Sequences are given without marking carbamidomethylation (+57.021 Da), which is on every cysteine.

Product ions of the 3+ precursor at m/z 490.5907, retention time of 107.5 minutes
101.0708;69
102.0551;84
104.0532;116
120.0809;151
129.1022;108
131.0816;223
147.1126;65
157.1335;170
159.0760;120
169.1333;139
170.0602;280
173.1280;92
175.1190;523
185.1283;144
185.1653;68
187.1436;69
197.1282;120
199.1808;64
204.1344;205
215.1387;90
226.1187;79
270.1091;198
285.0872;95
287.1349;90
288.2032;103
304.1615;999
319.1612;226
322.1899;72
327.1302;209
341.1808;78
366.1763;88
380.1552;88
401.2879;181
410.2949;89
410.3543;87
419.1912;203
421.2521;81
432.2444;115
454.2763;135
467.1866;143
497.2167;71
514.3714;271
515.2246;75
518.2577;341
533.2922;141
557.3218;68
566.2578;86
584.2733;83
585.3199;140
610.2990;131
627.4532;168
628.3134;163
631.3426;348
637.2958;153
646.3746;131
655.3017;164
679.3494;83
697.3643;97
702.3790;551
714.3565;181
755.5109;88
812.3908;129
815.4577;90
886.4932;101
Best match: SAGPGDVAIALVDER [very strong, 99%]
Modified residues: none
Elemental formula: C62H104N18O23
Monoisotopic mass: 1468.7522 Da
Mass error: -1.3 ppm
Cleavages seen: 9 of 14
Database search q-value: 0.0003
From protein: Uncharacterized protein (DPMN_118122, A0A9D4JN80)
Order taken from the database: S1-A2, G3-V7
Interpreted peaks: 175.1190 (y1), 304.1615 (y2), 419.1912 (y3), 518.2577 (y4), 631.3426 (y5), 702.3790 (y6), 815.4577 (y7), 886.4932 (y8), 159.0760 (b2), 584.2733 (b7), 655.3017 (b8), 287.1349 (y2-NH3), 467.1866 (b6-H2O), 566.2578 (b7-H2O), 637.2958 (b8-H2O), 131.0816 (a2), 157.1335 (internal-AI-CO), 185.1283 (internal-AI), 226.1187 (internal-AGP), 270.1091 (internal-PGD), 327.1302 (internal-GPGD), 102.0551 (imm E)

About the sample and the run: Origin (species): Dreissena rostriformis bugensis. Sample details: material: digestive gland. For digestion, trypsin was used. Instrument: Q Exactive HF-X.